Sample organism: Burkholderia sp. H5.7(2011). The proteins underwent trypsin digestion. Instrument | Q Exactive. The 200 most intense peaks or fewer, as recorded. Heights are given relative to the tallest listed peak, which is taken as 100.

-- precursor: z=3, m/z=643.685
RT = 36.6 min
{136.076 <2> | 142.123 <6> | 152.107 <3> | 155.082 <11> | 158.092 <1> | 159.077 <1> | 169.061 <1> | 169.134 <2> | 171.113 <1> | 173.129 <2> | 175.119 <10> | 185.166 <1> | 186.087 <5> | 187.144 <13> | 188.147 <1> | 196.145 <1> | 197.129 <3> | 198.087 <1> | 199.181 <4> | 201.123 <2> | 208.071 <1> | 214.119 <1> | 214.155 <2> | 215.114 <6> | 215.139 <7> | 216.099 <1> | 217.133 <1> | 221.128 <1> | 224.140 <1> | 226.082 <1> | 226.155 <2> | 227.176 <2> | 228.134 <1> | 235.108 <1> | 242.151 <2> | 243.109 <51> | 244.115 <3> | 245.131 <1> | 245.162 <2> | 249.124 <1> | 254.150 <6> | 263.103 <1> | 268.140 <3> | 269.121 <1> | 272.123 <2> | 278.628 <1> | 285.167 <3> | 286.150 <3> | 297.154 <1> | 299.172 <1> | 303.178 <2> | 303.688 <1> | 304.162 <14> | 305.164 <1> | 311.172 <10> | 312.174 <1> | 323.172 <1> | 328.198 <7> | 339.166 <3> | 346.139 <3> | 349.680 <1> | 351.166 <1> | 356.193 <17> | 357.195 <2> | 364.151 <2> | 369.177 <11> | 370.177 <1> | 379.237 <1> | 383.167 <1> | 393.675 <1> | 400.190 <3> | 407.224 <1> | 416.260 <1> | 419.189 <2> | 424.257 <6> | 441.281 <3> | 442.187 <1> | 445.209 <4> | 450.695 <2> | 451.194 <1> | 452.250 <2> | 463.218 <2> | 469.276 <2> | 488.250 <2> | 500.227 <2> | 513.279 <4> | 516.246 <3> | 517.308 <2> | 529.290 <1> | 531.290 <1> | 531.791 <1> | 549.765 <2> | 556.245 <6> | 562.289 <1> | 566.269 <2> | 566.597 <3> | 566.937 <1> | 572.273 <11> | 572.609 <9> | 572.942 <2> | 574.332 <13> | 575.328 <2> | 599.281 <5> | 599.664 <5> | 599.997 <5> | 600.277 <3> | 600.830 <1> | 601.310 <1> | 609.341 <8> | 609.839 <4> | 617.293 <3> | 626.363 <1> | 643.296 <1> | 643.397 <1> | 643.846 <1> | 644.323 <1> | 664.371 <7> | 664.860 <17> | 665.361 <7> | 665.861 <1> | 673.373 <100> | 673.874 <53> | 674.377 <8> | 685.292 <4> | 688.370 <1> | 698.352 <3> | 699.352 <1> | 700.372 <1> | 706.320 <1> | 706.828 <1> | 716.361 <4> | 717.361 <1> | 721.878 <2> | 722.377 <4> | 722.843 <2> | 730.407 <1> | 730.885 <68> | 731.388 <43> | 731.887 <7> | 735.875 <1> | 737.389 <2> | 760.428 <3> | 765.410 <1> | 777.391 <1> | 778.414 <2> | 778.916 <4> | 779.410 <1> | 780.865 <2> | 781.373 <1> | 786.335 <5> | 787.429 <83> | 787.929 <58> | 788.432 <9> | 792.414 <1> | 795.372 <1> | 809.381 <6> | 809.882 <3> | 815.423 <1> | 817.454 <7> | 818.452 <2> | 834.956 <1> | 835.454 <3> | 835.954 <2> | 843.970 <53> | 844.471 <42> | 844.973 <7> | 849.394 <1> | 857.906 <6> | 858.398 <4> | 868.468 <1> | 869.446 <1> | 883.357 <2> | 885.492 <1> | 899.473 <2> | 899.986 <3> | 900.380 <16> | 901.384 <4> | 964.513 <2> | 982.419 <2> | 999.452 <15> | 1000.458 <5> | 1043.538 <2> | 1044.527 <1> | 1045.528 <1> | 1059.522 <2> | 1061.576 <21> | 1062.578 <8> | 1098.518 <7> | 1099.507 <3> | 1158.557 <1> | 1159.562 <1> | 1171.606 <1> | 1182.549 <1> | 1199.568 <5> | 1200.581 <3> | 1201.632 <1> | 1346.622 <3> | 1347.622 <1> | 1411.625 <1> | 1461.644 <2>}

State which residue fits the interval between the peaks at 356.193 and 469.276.
Subtraction gives 113.083, which matches the residue mass of leucine or isoleucine (L/I) (113.084).

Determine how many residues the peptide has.
Residue count: 18.

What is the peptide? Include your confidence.
1) GGQLIDQRPFGSVGTIQR, probability 0.99

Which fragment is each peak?
175.119 y1; 303.178 y2; 416.260 y3; 517.308 y4; 574.332 y5; 760.428 y7; 817.454 y8; 1061.576 y10; 531.290 y10^2+; 609.341 y11^2+; 673.373 y12^2+; 730.885 y13^2+; 787.429 y14^2+; 843.970 y15^2+; 243.109 b3; 356.193 b4; 469.276 b5; 868.468 b8; 158.092 y1-17; 285.167 y2-18; 286.150 y2-17; 328.198 y6-18^2+; 600.830 y11-17^2+; 664.371 y12-18^2+; 664.860 y12-17^2+; 721.878 y13-18^2+; 722.377 y13-17^2+; 778.916 y14-17^2+; 834.956 y15-18^2+; 835.454 y15-17^2+; 226.082 b3-17; 339.166 b4-17; 452.250 b5-17; 698.352 b14-17^2+; 869.446 b17-17^2+; 215.114 a3; 441.281 a5; 159.077 GT internal; 186.087 GQ internal; 199.181 LI-28 internal; 214.155 QL-28 internal; 227.176 LI internal; 242.151 QL internal; 299.172 GQL internal; 488.250 PFGSV internal; 513.279 IDQR internal; 529.290 QRPF internal; 244.115 b3 isotope; 357.195 b4 isotope; 531.791 y10^2+ isotope; 609.839 y11^2+ isotope; 665.361 y12-17^2+ isotope; 665.861 y12-17^2+ 2nd isotope; 673.874 y12^2+ isotope; 674.377 y12^2+ 2nd isotope; 731.388 y13^2+ isotope; 731.887 y13^2+ 2nd isotope; 787.929 y14^2+ isotope; 788.432 y14^2+ 2nd isotope; 818.452 y8 isotope; 835.954 y15-17^2+ isotope; 844.471 y15^2+ isotope; 844.973 y15^2+ 2nd isotope; 1062.578 y10 isotope
Likely also present: LTPGVDFTVVNTEHDER/3 at m/z 643.65, with 215.139 b2; 304.162 y2; 419.189 y3; 556.245 y4; 685.292 y5; 786.335 y6; 900.380 y7; 999.452 y8; 1098.518 y9; 1199.568 y10